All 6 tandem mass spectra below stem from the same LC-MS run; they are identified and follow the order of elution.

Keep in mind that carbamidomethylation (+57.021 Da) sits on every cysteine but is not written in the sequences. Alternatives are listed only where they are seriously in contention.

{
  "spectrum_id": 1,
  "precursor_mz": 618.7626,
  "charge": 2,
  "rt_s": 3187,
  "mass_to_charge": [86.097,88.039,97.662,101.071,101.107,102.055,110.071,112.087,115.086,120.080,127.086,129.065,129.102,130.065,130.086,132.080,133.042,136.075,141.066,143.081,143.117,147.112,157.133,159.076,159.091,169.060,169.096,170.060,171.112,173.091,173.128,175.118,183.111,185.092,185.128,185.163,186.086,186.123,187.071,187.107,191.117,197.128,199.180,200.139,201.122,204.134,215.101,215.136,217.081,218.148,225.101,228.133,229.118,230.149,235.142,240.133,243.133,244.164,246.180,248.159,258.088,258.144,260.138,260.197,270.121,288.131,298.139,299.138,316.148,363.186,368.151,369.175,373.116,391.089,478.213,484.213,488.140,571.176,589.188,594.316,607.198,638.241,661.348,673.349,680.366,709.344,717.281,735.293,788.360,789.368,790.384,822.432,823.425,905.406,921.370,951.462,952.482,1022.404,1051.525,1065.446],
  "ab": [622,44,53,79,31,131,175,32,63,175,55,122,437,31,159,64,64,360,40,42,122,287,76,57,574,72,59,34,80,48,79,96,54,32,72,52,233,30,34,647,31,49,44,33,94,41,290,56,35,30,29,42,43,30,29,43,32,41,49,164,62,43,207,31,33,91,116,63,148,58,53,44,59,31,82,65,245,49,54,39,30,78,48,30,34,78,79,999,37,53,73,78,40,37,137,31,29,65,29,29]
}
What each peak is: 147.112 (y1), 248.159 (y2), 363.186 (y3), 478.213 (y4), 638.241 (y5), 735.293 (y6), 368.151 (y6++), 921.370 (y7), 215.101 (b2), 316.148 (b3), 129.102 (y1-H2O), 130.086 (y1-NH3), 230.149 (y2-H2O), 717.281 (y6-H2O), 298.139 (b3-H2O), 484.213 (b4-H2O), 88.039 (a1), 187.107 (a2), 373.116 (int. PCN[+0.9840]), 391.089 (int. CN[+0.9840]D), 488.140 (int. PCN[+0.9840]D), 589.188 (int. PCN[+0.9840]DT), 101.107 (Imm-K), 133.042 (Imm-C(cam)), 159.091 (Imm-W)
Candidate peptides:
1. DVTWPCN[+0.9840]DTK (confidence 0.99)

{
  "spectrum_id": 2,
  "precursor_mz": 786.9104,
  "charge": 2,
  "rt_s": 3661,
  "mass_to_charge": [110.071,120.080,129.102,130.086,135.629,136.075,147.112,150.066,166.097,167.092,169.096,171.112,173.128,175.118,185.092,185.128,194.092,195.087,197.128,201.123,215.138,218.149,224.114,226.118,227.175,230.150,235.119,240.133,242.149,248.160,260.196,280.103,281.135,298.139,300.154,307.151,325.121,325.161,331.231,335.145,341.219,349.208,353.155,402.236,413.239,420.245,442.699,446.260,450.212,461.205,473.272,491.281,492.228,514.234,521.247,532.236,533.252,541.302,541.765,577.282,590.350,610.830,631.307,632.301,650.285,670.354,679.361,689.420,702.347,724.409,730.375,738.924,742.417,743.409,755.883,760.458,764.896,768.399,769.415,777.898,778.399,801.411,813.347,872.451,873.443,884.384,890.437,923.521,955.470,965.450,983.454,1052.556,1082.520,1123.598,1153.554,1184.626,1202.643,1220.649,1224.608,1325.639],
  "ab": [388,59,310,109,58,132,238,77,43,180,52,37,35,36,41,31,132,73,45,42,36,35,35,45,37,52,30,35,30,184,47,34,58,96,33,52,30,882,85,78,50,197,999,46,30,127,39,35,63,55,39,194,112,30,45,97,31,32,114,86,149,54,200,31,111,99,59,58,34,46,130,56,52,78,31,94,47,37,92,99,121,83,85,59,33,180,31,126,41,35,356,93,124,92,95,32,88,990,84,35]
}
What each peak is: 147.112 (y1), 248.160 (y2), 349.208 (y3), 420.245 (y4), 491.281 (y5), 590.350 (y6), 689.420 (y7), 760.458 (y8), 923.521 (y9), 1052.556 (y10), 1123.598 (y11), 1220.649 (y12), 610.830 (y12++), 679.361 (y13++), 353.155 (b4), 450.212 (b5), 521.247 (b6), 650.285 (b7), 813.347 (b8), 884.384 (b9), 442.699 (b9++), 983.454 (b10), 492.228 (b10++), 1082.520 (b11), 541.765 (b11++), 1153.554 (b12), 577.282 (b12++), 1224.608 (b13), 1325.639 (b14), 129.102 (y1-H2O), 130.086 (y1-NH3), 230.150 (y2-H2O), 402.236 (y4-H2O), 473.272 (y5-H2O), 1202.643 (y12-H2O), 670.354 (y13-H2O++), 335.145 (b4-H2O), 965.450 (b10-H2O), 325.161 (a4), 777.898 (precursor-H2O++), 778.399 (precursor-NH3++), 167.092 (int. GH-CO), 169.096 (int. PA), 171.112 (int. AV), 195.087 (int. GH), 235.119 (int. HP), 242.149 (int. VAA), 298.139 (int. PAE), 341.219 (int. AVVA), 461.205 (int. PAEY), 532.236 (int. PAEYA), 631.307 (int. PAEYAV), 110.071 (Imm-H), 136.075 (Imm-Y)
Candidate peptides:
1. TGGHPAEYAVVAATTK (confidence 0.90)

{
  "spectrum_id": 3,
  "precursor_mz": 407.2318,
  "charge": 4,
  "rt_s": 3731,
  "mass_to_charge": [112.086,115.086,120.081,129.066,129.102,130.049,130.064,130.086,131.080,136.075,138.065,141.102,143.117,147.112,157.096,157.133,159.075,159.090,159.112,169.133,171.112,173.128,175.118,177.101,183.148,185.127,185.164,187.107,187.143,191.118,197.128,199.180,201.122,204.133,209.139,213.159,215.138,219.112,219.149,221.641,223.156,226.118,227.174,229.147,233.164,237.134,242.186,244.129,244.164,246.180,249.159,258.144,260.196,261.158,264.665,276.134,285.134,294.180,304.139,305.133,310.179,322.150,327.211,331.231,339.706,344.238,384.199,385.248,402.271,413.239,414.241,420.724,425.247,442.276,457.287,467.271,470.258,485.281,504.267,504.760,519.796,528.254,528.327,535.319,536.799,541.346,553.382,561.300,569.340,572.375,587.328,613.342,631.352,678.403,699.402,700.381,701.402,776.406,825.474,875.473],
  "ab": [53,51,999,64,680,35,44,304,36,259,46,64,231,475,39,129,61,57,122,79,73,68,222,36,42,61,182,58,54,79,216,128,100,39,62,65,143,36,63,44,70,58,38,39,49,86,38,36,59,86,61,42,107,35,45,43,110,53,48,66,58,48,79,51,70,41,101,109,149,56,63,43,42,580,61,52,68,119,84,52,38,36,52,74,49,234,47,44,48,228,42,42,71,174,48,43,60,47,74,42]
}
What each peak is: 175.118 (y1), 442.276 (y4), 221.641 (y4++), 541.346 (y5), 678.403 (y6), 339.706 (y6++), 825.474 (y7), 413.239 (y7++), 171.112 (b2), 327.211 (b3), 485.281 (b5), 613.342 (b7), 700.381 (b8), 425.247 (y4-NH3), 191.118 (b4-NH3++), 467.271 (b5-H2O), 631.352 (b13-H2O++), 143.117 (a2), 457.287 (a5), 226.118 (int. GSV-H2O), 244.129 (int. GSV), 384.199 (int. VFH), 112.086 (Imm-R-NH3), 120.081 (Imm-F)
Candidate peptides:
1. AVRASAGSVFHVPVAR isolated at M+2 (confidence 0.99)

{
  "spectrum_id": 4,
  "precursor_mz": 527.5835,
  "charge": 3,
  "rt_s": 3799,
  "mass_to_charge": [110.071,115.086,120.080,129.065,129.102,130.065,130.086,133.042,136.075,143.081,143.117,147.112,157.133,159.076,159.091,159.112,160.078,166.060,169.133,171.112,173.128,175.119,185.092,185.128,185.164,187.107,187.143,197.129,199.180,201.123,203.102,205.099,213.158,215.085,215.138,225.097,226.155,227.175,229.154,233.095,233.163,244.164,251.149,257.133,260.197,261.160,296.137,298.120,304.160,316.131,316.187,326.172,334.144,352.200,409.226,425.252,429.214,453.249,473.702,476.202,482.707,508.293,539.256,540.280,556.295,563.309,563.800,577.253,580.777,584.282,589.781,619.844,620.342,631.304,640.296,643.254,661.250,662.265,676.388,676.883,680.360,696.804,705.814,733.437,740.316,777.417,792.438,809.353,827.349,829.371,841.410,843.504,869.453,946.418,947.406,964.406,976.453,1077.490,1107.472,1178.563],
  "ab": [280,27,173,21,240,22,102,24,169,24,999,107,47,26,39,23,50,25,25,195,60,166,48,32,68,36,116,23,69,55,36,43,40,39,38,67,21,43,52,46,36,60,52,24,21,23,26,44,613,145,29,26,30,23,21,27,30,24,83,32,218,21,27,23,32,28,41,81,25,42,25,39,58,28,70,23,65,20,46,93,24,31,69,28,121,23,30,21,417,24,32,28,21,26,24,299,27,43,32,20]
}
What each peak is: 175.119 (y1), 304.160 (y2), 476.202 (y4), 577.253 (y5), 740.316 (y6), 827.349 (y7), 964.406 (y8), 482.707 (y8++), 1077.490 (y9), 640.296 (y11++), 705.814 (y12++), 171.112 (b2), 841.410 (b8), 473.702 (y8-H2O++), 696.804 (y12-H2O++), 143.117 (a2), 159.076 (int. TG), 185.092 (int. TT-H2O), 187.143 (int. TI-CO), 197.129 (int. TI-H2O), 203.102 (int. TT), 205.099 (int. MT-CO), 215.085 (int. MT-H2O), 215.138 (int. TI), 225.097 (int. HS), 233.095 (int. MT), 251.149 (int. IH), 316.131 (int. MTT-H2O), 316.187 (int. TTI), 334.144 (int. MTT), 110.071 (Imm-H), 136.075 (Imm-Y)
Candidate peptides:
1. GIMTTIHSYTGDQ[+0.9840]R (confidence 0.99)

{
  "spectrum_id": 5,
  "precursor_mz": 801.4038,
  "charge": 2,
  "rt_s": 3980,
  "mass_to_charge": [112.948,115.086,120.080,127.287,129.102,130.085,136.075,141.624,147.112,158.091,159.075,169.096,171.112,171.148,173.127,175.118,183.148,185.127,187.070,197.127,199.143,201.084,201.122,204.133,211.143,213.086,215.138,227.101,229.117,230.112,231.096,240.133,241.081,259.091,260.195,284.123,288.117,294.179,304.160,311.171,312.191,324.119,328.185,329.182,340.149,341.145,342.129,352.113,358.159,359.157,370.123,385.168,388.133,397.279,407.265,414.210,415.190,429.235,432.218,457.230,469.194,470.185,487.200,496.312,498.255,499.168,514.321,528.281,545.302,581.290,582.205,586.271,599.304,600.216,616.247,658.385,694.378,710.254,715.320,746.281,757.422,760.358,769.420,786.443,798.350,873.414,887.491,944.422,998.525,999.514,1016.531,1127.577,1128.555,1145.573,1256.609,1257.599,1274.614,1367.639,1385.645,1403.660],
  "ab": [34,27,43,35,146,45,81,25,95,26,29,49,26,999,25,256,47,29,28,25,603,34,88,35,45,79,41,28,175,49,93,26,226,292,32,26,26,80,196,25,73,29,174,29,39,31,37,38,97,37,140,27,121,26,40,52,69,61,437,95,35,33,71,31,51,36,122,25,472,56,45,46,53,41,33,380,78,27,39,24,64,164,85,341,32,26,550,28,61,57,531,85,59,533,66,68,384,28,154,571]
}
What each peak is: 175.118 (y1), 304.160 (y2), 432.218 (y3), 545.302 (y4), 658.385 (y5), 786.443 (y6), 887.491 (y7), 1016.531 (y8), 1145.573 (y9), 1274.614 (y10), 1403.660 (y11), 199.143 (b2), 328.185 (b3), 457.230 (b4), 586.271 (b5), 944.422 (b8), 158.091 (y1-NH3), 414.210 (y3-H2O), 415.190 (y3-NH3), 769.420 (y6-NH3), 998.525 (y8-H2O), 999.514 (y8-NH3), 1128.555 (y9-NH3), 1256.609 (y10-H2O), 1257.599 (y10-NH3), 1385.645 (y11-H2O), 798.350 (b7-H2O), 171.148 (a2), 429.235 (a4), 201.122 (int. VE-CO), 213.086 (int. Q[+0.9840]T-H2O), 229.117 (int. VE), 230.112 (int. TQ), 231.096 (int. Q[+0.9840]T), 241.081 (int. EE-H2O), 259.091 (int. EE), 340.149 (int. VEE-H2O), 341.145 (int. Q[+0.9840]TQ-H2O), 358.159 (int. VEE), 359.157 (int. Q[+0.9840]TQ), 370.123 (int. EEE-H2O), 388.133 (int. EEE), 487.200 (int. VEEE)
Candidate peptides:
1. VVEEEQ[+0.9840]TQLLQER (confidence 0.99)

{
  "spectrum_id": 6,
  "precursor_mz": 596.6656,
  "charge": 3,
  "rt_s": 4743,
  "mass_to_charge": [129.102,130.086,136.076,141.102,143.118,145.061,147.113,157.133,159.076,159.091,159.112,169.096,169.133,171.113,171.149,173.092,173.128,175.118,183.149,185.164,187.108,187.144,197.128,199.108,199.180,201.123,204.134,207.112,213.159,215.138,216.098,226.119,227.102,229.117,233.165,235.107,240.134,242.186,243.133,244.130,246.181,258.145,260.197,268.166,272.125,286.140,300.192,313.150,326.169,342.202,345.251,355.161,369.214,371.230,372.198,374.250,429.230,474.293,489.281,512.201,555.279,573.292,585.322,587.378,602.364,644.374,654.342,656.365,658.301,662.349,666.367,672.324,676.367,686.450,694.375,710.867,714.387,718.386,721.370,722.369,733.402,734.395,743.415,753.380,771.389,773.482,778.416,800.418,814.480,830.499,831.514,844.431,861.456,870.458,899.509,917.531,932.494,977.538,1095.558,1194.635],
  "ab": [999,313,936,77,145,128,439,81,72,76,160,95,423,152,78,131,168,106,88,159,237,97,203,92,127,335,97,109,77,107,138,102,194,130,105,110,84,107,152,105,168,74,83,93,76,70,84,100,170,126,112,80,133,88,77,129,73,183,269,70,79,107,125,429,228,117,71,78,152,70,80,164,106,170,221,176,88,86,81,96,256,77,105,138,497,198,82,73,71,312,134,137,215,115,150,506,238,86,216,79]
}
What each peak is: 147.113 (y1), 246.181 (y2), 345.251 (y3), 173.128 (y3++), 474.293 (y4), 587.378 (y5), 686.450 (y6), 773.482 (y7), 830.499 (y8), 917.531 (y9), 242.186 (b2), 371.230 (b3), 672.324 (b6), 771.389 (b7), 870.458 (b8), 129.102 (y1-H2O), 130.086 (y1-NH3), 899.509 (y9-H2O), 753.380 (b7-H2O), 226.119 (int. VSG-H2O), 244.130 (int. VSG), 272.125 (int. DGV), 300.192 (int. SVI), 342.202 (int. VIE)
Candidate peptides:
1. IKEEDGVVSGSVIEVVK isolated at M+1 (confidence 0.99)

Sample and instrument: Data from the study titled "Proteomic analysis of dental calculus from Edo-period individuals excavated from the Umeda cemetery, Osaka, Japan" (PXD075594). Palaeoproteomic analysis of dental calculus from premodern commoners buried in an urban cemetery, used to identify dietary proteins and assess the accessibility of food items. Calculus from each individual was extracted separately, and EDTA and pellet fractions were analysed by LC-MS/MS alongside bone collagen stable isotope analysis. Experimental condition: organism: Homo sapiens; material: dental calculus (archaeological). Digestion was done with trypsin. For these measurements the instrument was Q Exactive Plus and fragmentation was done by HCD.